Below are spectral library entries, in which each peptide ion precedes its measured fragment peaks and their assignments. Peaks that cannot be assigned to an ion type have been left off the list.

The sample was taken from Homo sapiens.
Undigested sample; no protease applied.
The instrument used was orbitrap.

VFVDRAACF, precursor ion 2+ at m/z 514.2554
72.082[43] immonium V
120.081[74] immonium F
166.086[28] y1
219.150[51] a2
247.145[18] b2
682.299[13] y6
781.365[100] y7
862.425[7] b8
928.431[13] y8
Confidence: probable

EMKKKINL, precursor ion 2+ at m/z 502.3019
84.045[20] immonium E-H2O
84.081[35] immonium K-NH3
86.097[92] immonium L/I
102.055[19] a1
132.102[35] y1
229.118[16] y2-NH3
233.095[13] a2
246.145[16] y2
470.293[15] y4-NH3
487.324[14] y4
615.417[25] y5
740.448[15] b6-H2O
743.512[34] y6
854.491[41] b7-H2O
855.480[18] b7-NH3
872.505[100] b7
874.558[34] y7
Confidence: secure

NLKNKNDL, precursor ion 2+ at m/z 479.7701
84.081[16] immonium K-NH3
86.097[42] immonium L/I
87.056[8] a1
132.102[11] y1
200.139[55] a2
228.135[10] b2
247.129[5] y2
489.267[5] y4
586.284[4] y5-NH3
598.368[3] b5
603.309[18] y5
712.410[9] b6
713.396[5] y6-H2O
714.377[6] y6-NH3
731.404[47] y6
810.409[16] b7-NH3
827.434[24] b7
844.487[19] y7
958.531[100] precursor
Confidence: secure

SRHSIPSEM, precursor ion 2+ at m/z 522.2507
84.045[7] immonium E-H2O
86.097[19] immonium L/I
102.056[12] immonium E
104.053[6] immonium M
150.059[19] y1
261.091[19] y2-H2O
279.101[7] y2
296.125[14] internal PSE-H2O
314.135[16] internal PSE
374.198[5] b7-H2O^2
463.187[39] y4
468.232[12] b4
553.321[50] a5
581.316[100] b5
765.401[5] b7
866.447[4] a8
894.444[13] b8
Confidence: secure